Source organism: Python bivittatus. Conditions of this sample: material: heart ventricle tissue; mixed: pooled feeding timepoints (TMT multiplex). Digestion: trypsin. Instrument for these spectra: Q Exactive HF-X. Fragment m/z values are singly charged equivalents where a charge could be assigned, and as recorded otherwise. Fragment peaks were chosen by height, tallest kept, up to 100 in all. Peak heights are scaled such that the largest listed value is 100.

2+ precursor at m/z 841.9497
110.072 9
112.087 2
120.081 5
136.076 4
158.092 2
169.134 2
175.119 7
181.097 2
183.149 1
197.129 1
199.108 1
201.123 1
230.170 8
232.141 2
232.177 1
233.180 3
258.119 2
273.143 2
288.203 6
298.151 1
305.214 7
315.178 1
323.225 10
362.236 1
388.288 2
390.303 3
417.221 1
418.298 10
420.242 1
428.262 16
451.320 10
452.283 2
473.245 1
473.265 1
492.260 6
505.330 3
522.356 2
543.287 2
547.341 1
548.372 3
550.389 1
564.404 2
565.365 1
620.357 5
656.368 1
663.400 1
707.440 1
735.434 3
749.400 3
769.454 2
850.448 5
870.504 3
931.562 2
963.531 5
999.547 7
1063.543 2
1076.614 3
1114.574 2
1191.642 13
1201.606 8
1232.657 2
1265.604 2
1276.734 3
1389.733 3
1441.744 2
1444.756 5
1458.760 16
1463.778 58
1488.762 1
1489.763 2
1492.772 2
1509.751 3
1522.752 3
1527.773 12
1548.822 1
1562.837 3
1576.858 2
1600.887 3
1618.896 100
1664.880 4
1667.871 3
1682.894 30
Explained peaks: {"175.119": "y(1)", "232.141": "y(2)", "492.260": "y(4)", "1063.543": "y(9)", "1265.604": "y(11)", "418.298": "b(1)", "505.330": "b(2)", "620.357": "b(3)", "749.400": "b(4)", "850.448": "b(5)", "963.531": "b(6)", "1076.614": "b(7)", "1191.642": "b(8)", "158.092": "y(1)-NH3", "315.178": "y(3)-CH4SO", "428.262": "y(4)-CH4SO", "543.287": "y(5)-CH4SO", "656.368": "y(6)-CH4SO", "769.454": "y(7)-CH4SO", "870.504": "y(8)-CH4SO", "999.547": "y(9)-CH4SO", "1114.574": "y(10)-CH4SO", "1201.606": "y(11)-CH4SO", "390.303": "a(1)", "1682.894": "precursor", "112.087": "imm(R-NH3)", "305.214": "tag ion"}
Top candidate: (+304.21)-LSDETLLDIM(+15.99)GR (confident, 99%)
Modifications: a TMTpro tag on the N-terminus and oxidation on M10
Chemical formula: C65[13C]7H124N16[15N]2O25S
Monoisotopic mass: 1681.8881 Da
Precursor error: -1.9 ppm
Matched intensity: 32%
Backbone bonds with an ion: 10 of 11
Protein: hexokinase (HK1, A0A9F2KVR1)
Protein's organism: Python bivittatus